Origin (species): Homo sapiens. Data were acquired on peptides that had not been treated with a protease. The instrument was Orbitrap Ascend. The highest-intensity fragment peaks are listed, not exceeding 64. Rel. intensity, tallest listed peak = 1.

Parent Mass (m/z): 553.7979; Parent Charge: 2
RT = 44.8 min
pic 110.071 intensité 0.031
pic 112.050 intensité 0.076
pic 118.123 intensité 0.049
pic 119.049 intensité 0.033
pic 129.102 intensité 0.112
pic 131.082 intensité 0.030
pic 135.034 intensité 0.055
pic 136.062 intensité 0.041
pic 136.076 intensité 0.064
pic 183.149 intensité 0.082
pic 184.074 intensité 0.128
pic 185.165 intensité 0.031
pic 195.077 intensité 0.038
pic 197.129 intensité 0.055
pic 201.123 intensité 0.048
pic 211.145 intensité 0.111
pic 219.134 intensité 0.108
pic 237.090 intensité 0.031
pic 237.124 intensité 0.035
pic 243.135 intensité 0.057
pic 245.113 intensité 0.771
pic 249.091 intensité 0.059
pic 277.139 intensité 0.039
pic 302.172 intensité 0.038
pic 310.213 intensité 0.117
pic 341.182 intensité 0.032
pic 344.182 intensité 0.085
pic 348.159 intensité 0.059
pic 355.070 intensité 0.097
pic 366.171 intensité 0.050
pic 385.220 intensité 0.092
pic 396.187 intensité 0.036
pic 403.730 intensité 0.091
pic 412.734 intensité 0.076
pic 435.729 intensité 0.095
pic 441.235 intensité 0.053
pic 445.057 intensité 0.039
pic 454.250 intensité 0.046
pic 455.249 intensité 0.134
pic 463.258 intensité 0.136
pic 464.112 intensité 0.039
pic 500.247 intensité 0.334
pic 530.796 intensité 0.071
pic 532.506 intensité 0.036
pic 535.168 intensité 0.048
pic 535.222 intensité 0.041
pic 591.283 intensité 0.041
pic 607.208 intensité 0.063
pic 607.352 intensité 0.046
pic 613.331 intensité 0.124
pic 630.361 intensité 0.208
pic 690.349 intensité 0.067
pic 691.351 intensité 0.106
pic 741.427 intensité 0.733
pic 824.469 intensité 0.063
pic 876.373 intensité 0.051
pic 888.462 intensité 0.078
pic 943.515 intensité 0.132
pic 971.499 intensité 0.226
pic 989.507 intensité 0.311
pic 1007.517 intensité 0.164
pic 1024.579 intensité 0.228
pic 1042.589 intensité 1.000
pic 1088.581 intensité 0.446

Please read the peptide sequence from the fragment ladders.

With a charge of 2+, the precursor at m/z 553.7979 amounts to 1105.581 Da as a neutral molecule.

y ladder from the C-terminus, baseline water + proton = 19.018:
y2 219.134: +200.116 = perhaps L/I + S, or T + V (order unknown)
y3 366.171: +147.037 = M(+15.99)
y5 607.352: +241.181 = perhaps K + L/I (order unknown)
Step from the final y ion to the whole peptide (MH+): 499.24 = a stretch that the mass alone does not identify

The b ions, taken from the N-terminus, build up from a proton (1.007):
b? 385.220: +384.213 = a stretch that the mass alone does not identify
b? 500.247: +115.027 = D
b? 613.331: +113.084 = L/I
b? 741.427: +128.096 = K
b? 888.462: +147.035 = M(+15.99)
b? 989.507: +101.045 = T
Subtract the last b ion from the whole peptide (MH+, less water): 99.07 = V

Sequence with mass gaps: [384.213 Da]DLKM(+15.99)TV. I and L are not distinguished.

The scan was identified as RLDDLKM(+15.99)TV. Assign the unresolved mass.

- RLD: calculated 384.212, observed 384.213
Its calculated mass is 1105.580 Da, and the precursor gives 1105.581.

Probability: 99%
Ion assignments:
y2-H2O: 201.12
y2: 219.13
y3-CH4SO: 302.17
y3-H2O: 348.16
y3: 366.17
b3: 385.22
b7-H2O^2+: 435.73
b4: 500.25
y5: 607.35
b5: 613.33
b6: 741.43
b7-CH4SO: 824.47
b7: 888.46
b8-H2O: 971.50
b8: 989.51